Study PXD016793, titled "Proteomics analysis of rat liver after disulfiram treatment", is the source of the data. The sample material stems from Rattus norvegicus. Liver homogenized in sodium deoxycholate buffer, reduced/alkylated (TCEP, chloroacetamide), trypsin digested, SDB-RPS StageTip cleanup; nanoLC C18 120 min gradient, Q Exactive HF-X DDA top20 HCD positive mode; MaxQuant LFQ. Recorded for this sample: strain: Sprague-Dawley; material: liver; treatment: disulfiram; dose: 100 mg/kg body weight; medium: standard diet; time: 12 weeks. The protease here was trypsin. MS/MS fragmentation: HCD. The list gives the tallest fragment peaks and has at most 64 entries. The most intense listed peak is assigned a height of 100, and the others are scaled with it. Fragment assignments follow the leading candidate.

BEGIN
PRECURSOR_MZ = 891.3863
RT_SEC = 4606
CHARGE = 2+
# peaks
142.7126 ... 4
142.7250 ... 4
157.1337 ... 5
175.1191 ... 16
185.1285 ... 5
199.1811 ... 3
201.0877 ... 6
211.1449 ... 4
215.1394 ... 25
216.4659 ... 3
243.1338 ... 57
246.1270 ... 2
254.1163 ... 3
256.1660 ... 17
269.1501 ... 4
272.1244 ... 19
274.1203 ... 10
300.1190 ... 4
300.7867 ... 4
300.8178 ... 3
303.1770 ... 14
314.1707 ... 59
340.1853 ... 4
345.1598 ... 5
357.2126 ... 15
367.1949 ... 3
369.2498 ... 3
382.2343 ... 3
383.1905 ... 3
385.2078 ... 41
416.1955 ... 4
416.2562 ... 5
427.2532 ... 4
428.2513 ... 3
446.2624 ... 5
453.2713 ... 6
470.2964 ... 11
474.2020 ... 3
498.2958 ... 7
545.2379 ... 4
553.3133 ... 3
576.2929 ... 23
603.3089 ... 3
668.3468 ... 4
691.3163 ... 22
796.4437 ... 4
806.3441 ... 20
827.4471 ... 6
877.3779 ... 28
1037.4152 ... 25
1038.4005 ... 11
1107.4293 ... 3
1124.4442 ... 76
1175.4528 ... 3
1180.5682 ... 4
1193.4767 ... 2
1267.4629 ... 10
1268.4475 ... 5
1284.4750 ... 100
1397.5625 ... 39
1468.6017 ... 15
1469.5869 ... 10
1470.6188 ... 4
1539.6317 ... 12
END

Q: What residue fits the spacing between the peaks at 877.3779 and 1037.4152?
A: Measured gap 160.0373 versus residue mass 160.0306: a match to cysteine (C) with carbamidomethylation.

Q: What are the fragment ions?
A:
- y1, 175.12
- y2, 303.18
- y3, 416.26
- y4, 576.29
- y5, 691.32
- y6, 806.34
- y7, 877.38
- y8, 1037.42
- y9, 1124.44
- y10, 1284.48
- y11, 1397.56
- y12, 1468.60
- y13, 1539.63
- b2, 243.13
- b3, 314.17
- b4, 385.21
- b5, 498.30
- y9-NH3, 1107.43
- y10-NH3, 1267.46
- b4-H2O, 367.19
- a2, 215.14
- a4, 357.21
- a5, 470.30
- internal AL-CO, 157.13
- internal AL, 185.13
- internal EA, 201.09
- internal LC[+57.0215]-CO, 246.13
- internal AAL, 256.17
- internal EAA, 272.12
- internal LC[+57.0215], 274.12
- internal ALC[+57.0215], 345.16
- internal AALC[+57.0215], 416.20

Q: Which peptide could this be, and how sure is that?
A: {"LEAALC[+57.0215]SC[+57.0215]ADDC[+57.0215]LQR": "99%"}

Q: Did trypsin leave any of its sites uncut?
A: None present.

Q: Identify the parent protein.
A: Ectonucleotide pyrophosphatase/phosphodiesterase family member 3 (Enpp3, P97675), residues 109 to 123.

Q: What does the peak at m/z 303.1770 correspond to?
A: The signal at m/z 303.1770 is annotated y2: the last 2 residues (QR), charge 1+.